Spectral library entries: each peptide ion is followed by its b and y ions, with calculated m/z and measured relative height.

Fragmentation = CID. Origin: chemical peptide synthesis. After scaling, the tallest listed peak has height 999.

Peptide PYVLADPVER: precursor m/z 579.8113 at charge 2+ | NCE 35
175.1190 110 y1
261.1234 549 b2
304.1616 20 y2
360.1918 599 b3
400.2191 60 y7++
403.2299 60 y3
449.7533 140 y8++
473.2758 340 b4
500.2827 819 y4
531.2849 80 y9++
544.3130 410 b5
615.3097 519 y5
659.3399 350 b6
686.3468 849 y6
756.3926 20 b7
799.4308 999 y7
855.4611 30 b8
898.4993 749 y8
984.5037 120 b9
1061.5626 70 y9

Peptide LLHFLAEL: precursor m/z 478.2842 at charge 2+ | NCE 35
227.1754 20 b2
261.1445 90 y2
332.1816 60 y3
348.2156 30 b6++
364.2343 60 b3
365.2001 90 y6++
412.7369 649 b7++
421.7422 40 y7++
445.2657 10 y4
511.3027 30 b4
592.3341 40 y5
624.3868 160 b5
695.4239 370 b6
729.3930 40 y6
824.4665 999 b7
842.4771 30 y7

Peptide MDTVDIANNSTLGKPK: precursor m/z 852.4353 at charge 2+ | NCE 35
244.1656 50 y2
348.1224 60 b3
372.2605 30 y3
429.2820 150 y4
447.1908 20 b4
515.2880 20 y10++
542.3661 70 y5
562.2177 130 b5
571.8300 80 y11++
629.3435 140 y12++
643.4138 60 y6
675.3018 60 b6
678.8777 90 y13++
729.4016 539 y14++
730.4457 150 y7
746.3389 50 b7
786.9150 110 y15++
844.4887 120 y8
958.5316 460 y9
974.4247 30 b9
1029.5687 999 y10
1061.4568 20 b10
1142.6528 400 y11
1162.5045 20 b11
1257.6797 509 y12
1275.5885 50 b12
1332.6100 30 b13
1356.7482 40 y13
1457.7958 10 y14
1460.7050 130 b14

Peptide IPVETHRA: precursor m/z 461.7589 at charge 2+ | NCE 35
211.1441 50 b2
246.1561 10 y2
310.2125 20 b3
356.6905 70 y6++
383.2150 30 y3
405.2169 999 y7++
417.2350 40 b7++
439.2551 40 b4
484.2627 70 y4
613.3052 120 y5
712.3737 150 y6
809.4265 40 y7

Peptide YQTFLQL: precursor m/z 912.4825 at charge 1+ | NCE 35
292.1292 30 b2
373.2445 60 y3
393.1768 90 b3
520.3130 80 y4
540.2453 120 b4
621.3607 180 y5
653.3293 739 b5
749.4192 20 y6
781.3879 999 b6

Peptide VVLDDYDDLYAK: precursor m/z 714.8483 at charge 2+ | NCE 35
218.1499 20 y2
312.2282 50 b3
381.2133 70 y3
427.2551 50 b4
494.2973 50 y4
542.2820 60 b5
609.3243 60 y5
615.7798 579 y10++
665.3141 80 y11++
705.3454 60 b6
724.3512 140 y6
820.3723 30 b7
887.4146 180 y7
935.3993 30 b8
1002.4415 270 y8
1048.4833 50 b9
1117.4684 500 y9
1211.5466 40 b10
1230.5525 999 y10
1282.5837 20 b11
1329.6208 20 y11